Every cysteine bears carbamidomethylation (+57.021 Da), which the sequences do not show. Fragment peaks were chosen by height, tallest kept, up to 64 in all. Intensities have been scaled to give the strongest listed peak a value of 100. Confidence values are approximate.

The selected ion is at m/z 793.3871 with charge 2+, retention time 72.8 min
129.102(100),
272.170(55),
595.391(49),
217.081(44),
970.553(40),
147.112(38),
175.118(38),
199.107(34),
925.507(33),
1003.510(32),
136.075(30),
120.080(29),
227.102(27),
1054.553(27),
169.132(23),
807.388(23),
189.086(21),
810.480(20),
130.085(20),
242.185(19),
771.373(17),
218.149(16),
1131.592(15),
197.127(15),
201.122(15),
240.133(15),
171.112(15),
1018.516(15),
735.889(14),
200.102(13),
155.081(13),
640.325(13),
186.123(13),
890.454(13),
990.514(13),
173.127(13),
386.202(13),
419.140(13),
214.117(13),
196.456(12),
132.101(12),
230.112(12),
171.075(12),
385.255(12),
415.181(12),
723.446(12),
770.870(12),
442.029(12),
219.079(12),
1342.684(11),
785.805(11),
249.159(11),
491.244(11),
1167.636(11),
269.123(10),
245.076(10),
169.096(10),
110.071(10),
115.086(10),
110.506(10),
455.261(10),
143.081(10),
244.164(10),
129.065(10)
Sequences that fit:
1. SESDLEDSQPIIPR (confidence 0.99)
PTMs: none
Intensity explained: 27%
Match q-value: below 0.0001
Protein: DNA topoisomerase 2 (TOP2B, A0A671W9N2)
Precursor neutral mass: 1584.760 Da
Residues whose order the peaks leave open: S1-E2, S3-D4, P10-I11
Identified fragments: 175.12 (y1), 189.09 (a2), 217.08 (b2), 272.17 (y2), 385.26 (y3), 419.14 (b4), 595.39 (y5), 723.45 (y6), 810.48 (y7), 925.51 (y8), 1054.55 (y9), 1167.64 (y10)

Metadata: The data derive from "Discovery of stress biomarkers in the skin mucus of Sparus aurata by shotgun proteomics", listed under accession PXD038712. The biological source of the sample is Sparus aurata. Sample conditions: material: skin mucus; treatment: hypoxia. Enzymatic digestion was performed using trypsin. These spectra were measured on Q Exactive.